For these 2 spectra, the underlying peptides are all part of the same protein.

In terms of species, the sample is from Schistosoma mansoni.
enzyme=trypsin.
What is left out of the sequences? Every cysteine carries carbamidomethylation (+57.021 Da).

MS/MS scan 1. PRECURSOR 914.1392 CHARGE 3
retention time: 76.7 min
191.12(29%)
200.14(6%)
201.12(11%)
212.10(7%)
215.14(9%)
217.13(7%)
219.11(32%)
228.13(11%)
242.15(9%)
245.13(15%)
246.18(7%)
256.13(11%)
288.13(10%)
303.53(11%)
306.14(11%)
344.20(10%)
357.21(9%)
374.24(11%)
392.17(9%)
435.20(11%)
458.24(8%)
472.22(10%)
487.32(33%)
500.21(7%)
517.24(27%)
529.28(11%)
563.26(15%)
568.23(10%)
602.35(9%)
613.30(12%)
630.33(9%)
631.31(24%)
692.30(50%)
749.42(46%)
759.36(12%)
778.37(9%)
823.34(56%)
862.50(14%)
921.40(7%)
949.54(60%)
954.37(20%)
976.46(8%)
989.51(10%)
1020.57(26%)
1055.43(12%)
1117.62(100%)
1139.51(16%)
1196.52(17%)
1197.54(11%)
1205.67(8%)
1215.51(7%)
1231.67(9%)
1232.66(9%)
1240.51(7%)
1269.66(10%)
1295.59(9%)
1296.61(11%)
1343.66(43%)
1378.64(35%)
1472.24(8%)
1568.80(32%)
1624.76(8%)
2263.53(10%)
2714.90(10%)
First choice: FASYLEQHYGVTINPASLFDIQVK (very high, 99%)
Interpreted peaks:
y10 1117.62
y8 949.54
y6 749.42
b12-H2O 1378.64
y4 487.32
b2 219.11
a2 191.12
y9 1020.57
internal-PASLFD 631.31
b9 1139.51
y7 862.50
b11+i 1296.61
y3 374.24
internal-PAS 256.13
b3 306.14
internal-IN 228.13
internal-VT 201.12
b3-H2O 288.13
b11 1295.59
y3-NH3 357.21
internal-TI 215.14
y11 1231.67
internal-IQ 242.15
y5 602.35
b8 976.46
internal-NP 212.10
y2 246.18
internal-IN-CO 200.14

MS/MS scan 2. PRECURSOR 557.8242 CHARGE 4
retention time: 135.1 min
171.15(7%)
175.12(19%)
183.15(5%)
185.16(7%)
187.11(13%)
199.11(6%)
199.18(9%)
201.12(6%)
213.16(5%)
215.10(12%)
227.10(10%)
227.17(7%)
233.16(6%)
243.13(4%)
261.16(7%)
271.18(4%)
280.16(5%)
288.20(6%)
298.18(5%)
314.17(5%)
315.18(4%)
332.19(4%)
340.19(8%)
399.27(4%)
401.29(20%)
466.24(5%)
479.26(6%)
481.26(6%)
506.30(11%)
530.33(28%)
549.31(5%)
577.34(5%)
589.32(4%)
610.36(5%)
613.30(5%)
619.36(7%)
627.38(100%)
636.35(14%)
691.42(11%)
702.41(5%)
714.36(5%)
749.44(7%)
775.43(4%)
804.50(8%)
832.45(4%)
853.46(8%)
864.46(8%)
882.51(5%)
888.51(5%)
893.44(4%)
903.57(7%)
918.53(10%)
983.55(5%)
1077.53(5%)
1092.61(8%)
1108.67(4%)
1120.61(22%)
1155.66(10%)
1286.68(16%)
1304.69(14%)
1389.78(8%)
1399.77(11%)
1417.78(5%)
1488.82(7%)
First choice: KVAIQLNDTHPSLAIPELLR (very high, 99%)
Interpreted peaks:
y5 627.38
y4 530.33
b10 1120.61
y3 401.29
y1 175.12
b12-H2O 1286.68
b12 1304.69
b13-H2O 1399.77
internal-PE 227.10
internal-LL-CO 199.18
a10 1092.61
internal-IPE 340.19
a13 1389.78
b14 1488.82
internal-LL 227.17
internal-PE-CO 199.11
internal-SL 201.12
y2 288.20
b9 983.55
b13 1417.78
internal-PSL 298.18
y5-NH3 610.36
b8 882.51
internal-PSL-H2O 280.16
y2-NH3 271.18
internal-EL 243.13
y10 1108.67

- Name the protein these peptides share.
  Alpha-1,4 glucan phosphorylase (A0A3Q0KNL7).

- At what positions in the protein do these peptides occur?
  KVAIQLNDTHPSLAIPELLR (326-345), FASYLEQHYGVTINPASLFDIQVK (541-564).

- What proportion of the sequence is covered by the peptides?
  Out of 841 residues, 44; that is 5%.